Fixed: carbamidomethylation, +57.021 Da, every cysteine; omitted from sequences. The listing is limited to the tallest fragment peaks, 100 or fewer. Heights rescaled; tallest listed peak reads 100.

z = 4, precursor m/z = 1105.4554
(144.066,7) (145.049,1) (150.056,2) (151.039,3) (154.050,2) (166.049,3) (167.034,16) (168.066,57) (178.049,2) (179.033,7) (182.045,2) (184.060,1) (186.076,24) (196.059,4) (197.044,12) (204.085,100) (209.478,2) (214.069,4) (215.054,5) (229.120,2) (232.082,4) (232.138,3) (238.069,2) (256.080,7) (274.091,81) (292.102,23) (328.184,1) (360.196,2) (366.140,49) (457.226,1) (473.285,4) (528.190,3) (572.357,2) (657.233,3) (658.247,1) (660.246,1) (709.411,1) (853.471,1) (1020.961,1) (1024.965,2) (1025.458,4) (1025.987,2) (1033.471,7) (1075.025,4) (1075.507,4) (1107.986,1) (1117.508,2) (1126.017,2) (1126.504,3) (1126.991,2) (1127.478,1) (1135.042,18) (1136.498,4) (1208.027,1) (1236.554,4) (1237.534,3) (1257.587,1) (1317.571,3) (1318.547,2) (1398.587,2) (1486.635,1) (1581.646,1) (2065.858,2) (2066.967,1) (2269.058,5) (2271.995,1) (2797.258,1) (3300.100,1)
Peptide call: DIVEYYNDSNGSHVLQGR plus an N-glycan near 2353 Da; its composition is open
Estimated confidence: probable, 90%
Observed mass: 4417.792 Da
Fragment annotation: 204.085 HexNAc oxonium, 168.066 HexNAc-2H2O oxonium, 366.140 HexHexNAc oxonium, 186.076 HexNAc-H2O oxonium, 1135.042 Y1^2, 1033.471 Y0^2, 144.066 HexNAc fragment oxonium, 2269.058 Y1, 473.285 y4, 1236.554 Y2^2, 1317.571 Y3^2, 528.190 Hex2HexNAc oxonium, 232.138 y2, 1398.587 Y4^2, 360.196 y3, 229.120 b2, 572.357 y5, 709.411 y6, 328.184 b3, 853.471 y8, 457.226 b4

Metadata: The analysed material came from Homo sapiens. Sample conditions: material: whole ejaculate; clinical group: healthy normozoospermic fertile. Protease: trypsin. The instrument in this experiment was Q Exactive HF.